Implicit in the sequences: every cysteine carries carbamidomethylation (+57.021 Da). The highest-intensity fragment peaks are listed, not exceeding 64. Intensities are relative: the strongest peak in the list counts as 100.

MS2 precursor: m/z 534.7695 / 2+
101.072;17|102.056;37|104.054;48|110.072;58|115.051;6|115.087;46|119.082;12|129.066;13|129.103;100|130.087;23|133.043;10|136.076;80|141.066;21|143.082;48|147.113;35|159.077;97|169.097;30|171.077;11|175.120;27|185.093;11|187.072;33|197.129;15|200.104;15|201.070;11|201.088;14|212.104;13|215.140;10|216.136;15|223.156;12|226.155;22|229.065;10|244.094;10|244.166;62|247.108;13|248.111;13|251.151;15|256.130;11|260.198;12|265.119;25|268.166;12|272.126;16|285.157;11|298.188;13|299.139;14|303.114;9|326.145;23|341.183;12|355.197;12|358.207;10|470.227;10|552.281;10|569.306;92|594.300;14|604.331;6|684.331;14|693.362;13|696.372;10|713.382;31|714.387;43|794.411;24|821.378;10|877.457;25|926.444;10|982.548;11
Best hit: AAELDPNNPK (99%)
Modified residues: none
Molecular formula: C45H73N13O17
Theoretical neutral mass: 1067.5247 Da
Precursor mass error: -0.3 ppm
Intensity explained: 37%
Species: Neurospora crassa
Order not shown by the fragments: P6-N7
Fragment matches: 102.056 = imm. E | 115.087 = a2 | 129.103 = y1-H2O | 130.087 = y1-NH3 | 143.082 = b2 | 147.113 = y1 | 226.155 = y2-H2O | 244.166 = y2 | 272.126 = b3 | 285.157 = y5^2 | 326.145 = internal PNN | 341.183 = y3-NH3 | 358.207 = y3 | 552.281 = y5-NH3 | 569.306 = y5 | 684.331 = y6

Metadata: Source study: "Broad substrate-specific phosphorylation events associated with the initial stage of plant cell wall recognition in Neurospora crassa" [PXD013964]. Organism(s): Neurospora crassa. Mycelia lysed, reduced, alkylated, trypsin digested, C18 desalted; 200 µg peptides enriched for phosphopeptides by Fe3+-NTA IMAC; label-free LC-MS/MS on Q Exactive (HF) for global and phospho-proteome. Recorded for this sample: strain: FGSC 2489; genotype: wild type; medium: Vogel's salts, pre-grown on 2% sucrose; treatment: cellobiose; dose: 0.5%; time: 2 minute. Peptides were generated by digestion with trypsin.